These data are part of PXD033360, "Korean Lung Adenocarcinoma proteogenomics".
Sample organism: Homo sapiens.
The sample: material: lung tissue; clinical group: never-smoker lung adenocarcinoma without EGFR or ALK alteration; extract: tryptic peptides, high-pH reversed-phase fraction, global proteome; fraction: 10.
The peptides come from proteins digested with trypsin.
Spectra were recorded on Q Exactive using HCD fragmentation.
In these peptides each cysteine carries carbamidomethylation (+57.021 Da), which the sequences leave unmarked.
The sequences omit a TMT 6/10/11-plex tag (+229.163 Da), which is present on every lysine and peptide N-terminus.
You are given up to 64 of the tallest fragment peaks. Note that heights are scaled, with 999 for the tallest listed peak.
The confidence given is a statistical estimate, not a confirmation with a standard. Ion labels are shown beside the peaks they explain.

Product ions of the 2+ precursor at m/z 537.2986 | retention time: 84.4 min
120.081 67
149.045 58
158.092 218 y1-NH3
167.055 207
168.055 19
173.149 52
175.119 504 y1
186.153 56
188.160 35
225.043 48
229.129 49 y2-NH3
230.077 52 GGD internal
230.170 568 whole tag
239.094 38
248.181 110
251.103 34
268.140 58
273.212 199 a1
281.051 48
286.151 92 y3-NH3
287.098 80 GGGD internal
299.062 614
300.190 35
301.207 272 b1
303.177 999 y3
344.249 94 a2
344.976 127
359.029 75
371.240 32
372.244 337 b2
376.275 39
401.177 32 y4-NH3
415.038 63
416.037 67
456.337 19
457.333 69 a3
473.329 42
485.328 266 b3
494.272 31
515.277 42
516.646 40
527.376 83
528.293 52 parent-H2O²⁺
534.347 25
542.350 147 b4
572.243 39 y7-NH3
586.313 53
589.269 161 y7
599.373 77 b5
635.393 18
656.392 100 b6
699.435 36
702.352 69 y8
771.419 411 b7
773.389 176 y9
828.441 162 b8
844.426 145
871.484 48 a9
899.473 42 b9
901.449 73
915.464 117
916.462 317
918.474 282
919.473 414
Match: AALGGGDGAR 99%
Modified residues: only the fixed ones
Theoretical neutral mass: 1072.5828 Da
Matched intensity: 59%